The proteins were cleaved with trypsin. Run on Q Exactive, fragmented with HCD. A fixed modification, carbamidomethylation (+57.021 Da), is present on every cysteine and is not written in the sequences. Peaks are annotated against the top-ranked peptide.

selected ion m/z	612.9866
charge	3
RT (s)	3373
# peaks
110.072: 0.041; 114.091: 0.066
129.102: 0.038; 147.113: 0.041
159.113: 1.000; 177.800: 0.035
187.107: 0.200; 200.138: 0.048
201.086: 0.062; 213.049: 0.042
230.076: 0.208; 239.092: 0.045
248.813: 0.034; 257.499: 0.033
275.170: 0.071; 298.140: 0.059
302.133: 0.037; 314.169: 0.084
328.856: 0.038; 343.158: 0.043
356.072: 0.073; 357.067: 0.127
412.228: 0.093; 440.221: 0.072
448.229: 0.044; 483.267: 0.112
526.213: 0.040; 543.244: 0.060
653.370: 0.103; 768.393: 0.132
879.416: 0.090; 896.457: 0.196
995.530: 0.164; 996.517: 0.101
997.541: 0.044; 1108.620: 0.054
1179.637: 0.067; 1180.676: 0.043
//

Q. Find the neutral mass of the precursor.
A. 1835.938 Da = 3 × (m/z − 1.00728).

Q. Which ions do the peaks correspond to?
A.
110.072 → immonium H
129.102 → y1-H2O+
147.113 → y1+
159.113 → a2+
187.107 → b2+
200.138 → y2-H2O+
201.086 → internal EA
230.076 → internal DN
275.170 → y3+
302.133 → b3+
314.169 → internal IEA
343.158 → internal DNI
412.228 → y4+
440.221 → y9-NH3++
483.267 → y5+
653.370 → y7+
768.393 → y8+
879.416 → y9-NH3+
896.457 → y9+
995.530 → y10+
1108.620 → y11+
1179.637 → y12+

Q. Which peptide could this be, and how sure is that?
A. SVDNIEALVQDAVAHGAK, confident

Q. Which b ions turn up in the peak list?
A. b2 and b3.

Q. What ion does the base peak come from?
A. Peak m/z 159.113 -> a2+: the first 2 residues (SV), charge 1+, minus CO.

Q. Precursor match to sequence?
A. Theory gives m/z 612.9865; the error is then +0.1 ppm.